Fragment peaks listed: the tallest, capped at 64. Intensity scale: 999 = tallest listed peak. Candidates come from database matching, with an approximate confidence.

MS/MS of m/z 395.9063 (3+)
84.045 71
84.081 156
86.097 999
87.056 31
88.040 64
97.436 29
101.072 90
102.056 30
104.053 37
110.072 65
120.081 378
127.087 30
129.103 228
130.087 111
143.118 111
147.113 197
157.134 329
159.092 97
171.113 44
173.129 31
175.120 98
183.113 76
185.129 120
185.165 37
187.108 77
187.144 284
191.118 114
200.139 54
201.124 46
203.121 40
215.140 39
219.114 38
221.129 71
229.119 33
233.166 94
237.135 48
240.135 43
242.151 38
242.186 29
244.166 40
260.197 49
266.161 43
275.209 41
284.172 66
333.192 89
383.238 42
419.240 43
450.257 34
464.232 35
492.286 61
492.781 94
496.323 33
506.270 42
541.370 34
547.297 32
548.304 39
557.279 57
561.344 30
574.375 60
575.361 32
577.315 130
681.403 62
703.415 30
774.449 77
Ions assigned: imm. E-H2O at 84.045, imm. K-NH3 at 84.081, imm. L/I at 86.097, imm. Q at 101.072, imm. E at 102.056, y1-H2O at 129.103, y1-NH3 at 130.087, y1 at 147.113, a2 at 157.134, imm. W at 159.092, b2 at 185.129, y2 at 275.209, y8-H2O²⁺ at 492.286, y8-NH3²⁺ at 492.781, y4 at 574.375, y5 at 703.415, y6 at 774.449
Call: ALQVAEWLKK (very high)
Elemental formula: C56H92N14O14; Calculated mass: 1184.6917 Da; Share of listed intensity explained: 48%; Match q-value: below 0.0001; Taxon: Mus musculus; Measured neutral mass: 1184.697 Da; Order taken from the database: A1-L2, Q3-V4, W7-L8

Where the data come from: Sample source (organism): Mus musculus. Proteins were proteolysed with trypsin. MS/MS on Q Exactive Plus, fragmentation by HCD.